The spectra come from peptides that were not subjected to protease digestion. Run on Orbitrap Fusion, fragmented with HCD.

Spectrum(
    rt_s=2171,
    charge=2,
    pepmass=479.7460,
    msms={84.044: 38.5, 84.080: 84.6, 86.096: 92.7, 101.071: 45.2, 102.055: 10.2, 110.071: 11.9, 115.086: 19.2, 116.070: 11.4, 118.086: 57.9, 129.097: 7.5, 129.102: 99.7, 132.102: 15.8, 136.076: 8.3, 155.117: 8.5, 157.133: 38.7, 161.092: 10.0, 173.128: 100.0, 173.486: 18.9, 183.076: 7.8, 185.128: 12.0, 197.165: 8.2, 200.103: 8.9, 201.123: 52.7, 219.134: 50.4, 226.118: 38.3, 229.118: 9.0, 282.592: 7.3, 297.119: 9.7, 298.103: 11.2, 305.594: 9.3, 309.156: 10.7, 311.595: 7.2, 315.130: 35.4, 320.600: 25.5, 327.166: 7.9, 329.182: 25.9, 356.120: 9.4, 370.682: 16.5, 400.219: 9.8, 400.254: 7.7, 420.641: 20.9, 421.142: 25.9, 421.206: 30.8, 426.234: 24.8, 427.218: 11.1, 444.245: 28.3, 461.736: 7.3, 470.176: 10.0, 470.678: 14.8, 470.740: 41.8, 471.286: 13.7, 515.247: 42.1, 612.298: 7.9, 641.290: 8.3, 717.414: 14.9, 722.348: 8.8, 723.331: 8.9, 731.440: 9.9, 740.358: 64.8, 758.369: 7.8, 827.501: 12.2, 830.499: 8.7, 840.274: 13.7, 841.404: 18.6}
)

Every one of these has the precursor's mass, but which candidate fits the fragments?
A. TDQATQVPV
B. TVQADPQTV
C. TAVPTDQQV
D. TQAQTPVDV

Candidate B.

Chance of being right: 0.99
Assigned peaks:
mz,ion
173.128,a2
740.358,b7
118.086,y1
201.123,b2
219.134,y2
101.071,imm Q
515.247,b5
470.740,precursor-H2O++
84.044,imm Q-NH3
315.130,int(QAD)
444.245,y4
329.182,b3
426.234,y4-H2O
841.404,b8
427.218,y4-NH3
309.156,int(PQT-H2O)
400.219,b4
723.331,b7-NH3
722.348,b7-H2O
327.166,int(PQT)
612.298,b6
758.369,y7